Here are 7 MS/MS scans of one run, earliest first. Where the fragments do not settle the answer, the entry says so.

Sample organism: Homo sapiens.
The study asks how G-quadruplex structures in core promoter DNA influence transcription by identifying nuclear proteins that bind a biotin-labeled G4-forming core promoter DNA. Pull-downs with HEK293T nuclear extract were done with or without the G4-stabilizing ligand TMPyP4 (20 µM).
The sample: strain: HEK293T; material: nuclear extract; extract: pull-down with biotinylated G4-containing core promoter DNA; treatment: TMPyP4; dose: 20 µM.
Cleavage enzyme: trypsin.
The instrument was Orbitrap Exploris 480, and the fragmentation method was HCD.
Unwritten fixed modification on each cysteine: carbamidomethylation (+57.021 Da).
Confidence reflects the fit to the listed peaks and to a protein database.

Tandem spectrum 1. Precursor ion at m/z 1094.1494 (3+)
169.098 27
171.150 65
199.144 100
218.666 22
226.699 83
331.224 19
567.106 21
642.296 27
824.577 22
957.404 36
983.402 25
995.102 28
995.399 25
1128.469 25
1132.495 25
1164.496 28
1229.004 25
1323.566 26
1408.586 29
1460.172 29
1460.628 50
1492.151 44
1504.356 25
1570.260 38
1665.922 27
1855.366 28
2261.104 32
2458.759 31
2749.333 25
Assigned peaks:
- 331.224: y2 +RR
- 1323.566: y11
- 1128.469: y19++
- 1492.151: y26++
- 199.144: b2 +VV
- 171.150: a2
Candidate peptides:
- VVVPATEEEAEVDEFPTDGEM[+15.9949]SAQEEDRR (tentative)

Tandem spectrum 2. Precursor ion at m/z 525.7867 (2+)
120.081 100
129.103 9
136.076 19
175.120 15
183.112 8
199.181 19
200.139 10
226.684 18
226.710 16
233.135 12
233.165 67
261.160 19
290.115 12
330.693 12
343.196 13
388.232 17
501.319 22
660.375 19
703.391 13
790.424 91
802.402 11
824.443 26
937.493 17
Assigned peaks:
- 937.493: y8
- 261.160: b2 +IF
- 790.424: b7
- 129.103: y1-H2O
- 233.165: a2
- 120.081: imm(F)
Candidate peptides:
- IFMVLEGNK (good)

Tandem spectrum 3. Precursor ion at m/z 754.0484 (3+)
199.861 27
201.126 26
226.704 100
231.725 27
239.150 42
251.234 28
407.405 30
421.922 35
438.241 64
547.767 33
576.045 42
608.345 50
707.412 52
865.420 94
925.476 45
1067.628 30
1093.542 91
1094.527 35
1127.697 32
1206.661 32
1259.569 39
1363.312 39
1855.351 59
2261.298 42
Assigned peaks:
- 438.241: y4
- 608.345: y6 +AV
- 707.412: y7 +V
- 925.476: y9 +AM[+15.9949]
- 865.420: b8
- 1093.542: b10 +LD
- 239.150: b2-NH3
Candidate peptides:
- VRPEPNGDLDLEAM[+15.9949]VAVFGSK (good)

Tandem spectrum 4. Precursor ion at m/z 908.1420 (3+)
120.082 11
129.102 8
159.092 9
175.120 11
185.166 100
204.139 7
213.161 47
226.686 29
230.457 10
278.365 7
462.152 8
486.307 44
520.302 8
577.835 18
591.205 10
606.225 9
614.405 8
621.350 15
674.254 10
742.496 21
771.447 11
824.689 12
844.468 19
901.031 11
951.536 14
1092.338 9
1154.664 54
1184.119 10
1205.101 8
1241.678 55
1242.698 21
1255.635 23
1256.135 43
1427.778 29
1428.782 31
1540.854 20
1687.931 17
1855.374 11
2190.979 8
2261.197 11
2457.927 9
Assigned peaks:
- 175.120: y1 +R
- 486.307: y4 +PLT
- 614.405: y5 +K
- 742.496: y6 +K
- 1154.664: y10
- 577.835: y10++
- 621.350: y11++ +S
- 1427.778: y12 +W
- 1540.854: y13 +L
- 1687.931: y14 +F
- 844.468: y14++
- 951.536: y16++ +TL
- 1255.635: y22++
- 213.161: b2 +LV
- 520.302: y9-H2O++
- 2261.197: y19-H2O
- 185.166: a2
- 120.082: imm(F)
- 159.092: imm(W)
- 1256.135: y22++ isotope
- 1428.782: y12 isotope
Candidate peptides:
- LVSGSDDFTLFLWSPAEDKKPLTR (good)

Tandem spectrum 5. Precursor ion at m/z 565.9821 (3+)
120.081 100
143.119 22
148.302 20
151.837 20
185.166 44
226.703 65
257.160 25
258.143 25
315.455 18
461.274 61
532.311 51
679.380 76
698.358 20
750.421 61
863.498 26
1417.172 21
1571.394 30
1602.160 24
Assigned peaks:
- 461.274: y4
- 532.311: y5 +A
- 679.380: y6 +F
- 750.421: y7 +A
- 863.498: y8 +L
- 257.160: y2-H2O
- 258.143: y2-NH3
- 185.166: a2
- 120.081: imm(F)
Candidate peptides:
- LVGLESFSLAFASVQK (good)

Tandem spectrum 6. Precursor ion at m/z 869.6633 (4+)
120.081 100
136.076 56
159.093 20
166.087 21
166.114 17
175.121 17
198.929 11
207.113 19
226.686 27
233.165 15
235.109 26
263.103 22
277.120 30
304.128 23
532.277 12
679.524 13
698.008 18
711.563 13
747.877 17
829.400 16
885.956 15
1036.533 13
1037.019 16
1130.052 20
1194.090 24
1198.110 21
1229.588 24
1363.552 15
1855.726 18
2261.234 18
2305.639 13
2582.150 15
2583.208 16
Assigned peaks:
- 175.121: y1 +R
- 166.114: y2++ +R
- 532.277: y9++
- 829.400: y14++
- 885.956: y15++ +I
- 1036.533: y18++ +STL
- 1194.090: y21++ +EDA
- 1229.588: y22++ +A
- 304.128: b3-H2O
- 120.081: imm(F)
- 159.093: imm(W)
Candidate peptides:
- SSFSSFDFLAEDASTLIVGHWDGNM[+15.9949]SLVDRR (good)

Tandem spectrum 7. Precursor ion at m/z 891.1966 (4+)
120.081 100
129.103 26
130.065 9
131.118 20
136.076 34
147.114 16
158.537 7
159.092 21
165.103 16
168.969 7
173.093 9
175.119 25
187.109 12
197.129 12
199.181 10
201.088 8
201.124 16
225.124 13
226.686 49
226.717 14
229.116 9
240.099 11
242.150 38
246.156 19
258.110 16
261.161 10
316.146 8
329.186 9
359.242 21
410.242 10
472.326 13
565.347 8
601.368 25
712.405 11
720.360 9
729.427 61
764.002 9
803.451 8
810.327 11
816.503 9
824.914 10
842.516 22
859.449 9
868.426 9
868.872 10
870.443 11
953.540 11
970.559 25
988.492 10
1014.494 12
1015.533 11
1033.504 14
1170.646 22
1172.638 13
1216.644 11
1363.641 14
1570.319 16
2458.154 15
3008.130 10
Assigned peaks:
- 175.119: y1 +R
- 246.156: y2 +A
- 359.242: y3 +I
- 472.326: y4 +I
- 601.368: y5 +E
- 729.427: y6 +Q
- 842.516: y7 +L
- 970.559: y8 +Q
- 1170.646: y10 +AE
- 242.150: b2 +LQ
- 329.186: b3 +S
- 720.360: b6 +VEY
- 712.405: y6-NH3
- 953.540: y8-NH3
- 225.124: b2-NH3
- 410.242: b4-H2O
- 1363.641: b12-NH3
- 173.093: int. EA-CO
- 187.109: int. SV
- 201.088: int. EA
- 240.099: int. EQ-H2O
- 258.110: int. EQ
- 261.161: int. LF
- 120.081: imm(F)
- 136.076: imm(Y)
Candidate peptides:
- LQSVEYVVFDEADRLFEM[+15.9949]GFAEQLQEIIAR (good)